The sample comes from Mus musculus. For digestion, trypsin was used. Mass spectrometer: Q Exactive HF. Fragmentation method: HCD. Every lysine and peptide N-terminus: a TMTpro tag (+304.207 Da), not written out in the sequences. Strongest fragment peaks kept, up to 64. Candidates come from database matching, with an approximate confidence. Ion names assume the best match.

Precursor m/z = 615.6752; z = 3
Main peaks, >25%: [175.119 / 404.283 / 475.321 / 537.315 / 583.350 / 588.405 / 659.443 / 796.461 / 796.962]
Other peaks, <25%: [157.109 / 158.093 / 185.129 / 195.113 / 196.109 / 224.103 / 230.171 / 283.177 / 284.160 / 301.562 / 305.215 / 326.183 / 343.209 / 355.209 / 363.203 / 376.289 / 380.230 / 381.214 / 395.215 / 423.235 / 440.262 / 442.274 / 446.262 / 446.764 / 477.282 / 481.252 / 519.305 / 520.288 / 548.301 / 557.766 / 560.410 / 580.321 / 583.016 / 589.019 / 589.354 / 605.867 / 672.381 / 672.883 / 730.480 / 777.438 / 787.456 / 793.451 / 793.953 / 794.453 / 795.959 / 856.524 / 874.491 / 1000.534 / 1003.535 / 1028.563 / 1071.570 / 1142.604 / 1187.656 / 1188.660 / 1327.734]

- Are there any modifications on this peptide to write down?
  The answer is yes: phosphorylation on S7.

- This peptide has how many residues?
  Peptide length = 15 residues.

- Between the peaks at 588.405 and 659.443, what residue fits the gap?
  They sit 71.038 apart, and that matches alanine (A) (residue mass 71.037).

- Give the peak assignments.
  157.109	y1-H2O
158.093	y1-NH3
175.119	y1
185.129	internal-AL
195.113	internal-PP
305.215	tag ion
326.183	y3-NH3
343.209	y3
355.209	internal-PTR
363.203	internal-PPPA
376.289	a1
404.283	b1
423.235	y4-NH3
440.262	y4
446.262	y8²⁺
475.321	b2
481.252	y14³⁺
520.288	y5-NH3
537.315	y5
560.410	a3
580.321	y12-H3PO4²⁺
583.016	precursor-H3PO4³⁺
588.405	b3
605.867	b10-H3PO4²⁺
659.443	b4
672.381	y14-H3PO4²⁺
672.883	y14-H3PO4²⁺+i
730.480	b5
777.438	y7-NH3
856.524	b7-H3PO4
874.491	y8-NH3

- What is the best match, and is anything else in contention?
  VALAAGS(+79.97)PTRPPPAR (secure)